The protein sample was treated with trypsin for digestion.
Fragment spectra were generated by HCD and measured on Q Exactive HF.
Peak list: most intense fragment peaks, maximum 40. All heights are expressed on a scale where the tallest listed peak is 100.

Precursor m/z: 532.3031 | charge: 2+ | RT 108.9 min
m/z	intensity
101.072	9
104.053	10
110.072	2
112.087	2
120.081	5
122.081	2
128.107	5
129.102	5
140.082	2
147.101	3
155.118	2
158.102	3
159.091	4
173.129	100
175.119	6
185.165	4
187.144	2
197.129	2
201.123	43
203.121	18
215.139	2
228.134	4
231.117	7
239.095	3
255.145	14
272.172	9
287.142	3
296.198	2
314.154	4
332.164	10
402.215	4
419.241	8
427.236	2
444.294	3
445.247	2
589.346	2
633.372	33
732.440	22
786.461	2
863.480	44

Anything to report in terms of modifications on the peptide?
None.

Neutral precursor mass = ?
With 1.00728 as the proton mass, (m/z − 1.00728) × 2 = 1062.592 Da.

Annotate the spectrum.
- y1 +R, 175.119
- y2 +P, 272.172
- y3 +F, 419.241
- y5 +TL, 633.372
- y6 +V, 732.440
- y7 +M, 863.480
- b2 +TV, 201.123
- b3 +M, 332.164
- y2-NH3, 255.145
- y3-NH3, 402.215
- b3-H2O, 314.154
- a2, 173.129
- int(TL-CO), 187.144
- int(TL-H2O), 197.129
- int(VM-CO), 203.121
- int(TL), 215.139
- int(VM), 231.117
- int(MVTL), 445.247
- imm M, 104.053
- imm R-NH3, 112.087
- imm F, 120.081

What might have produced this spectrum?
- TVMVTLFPR	near certain, 99%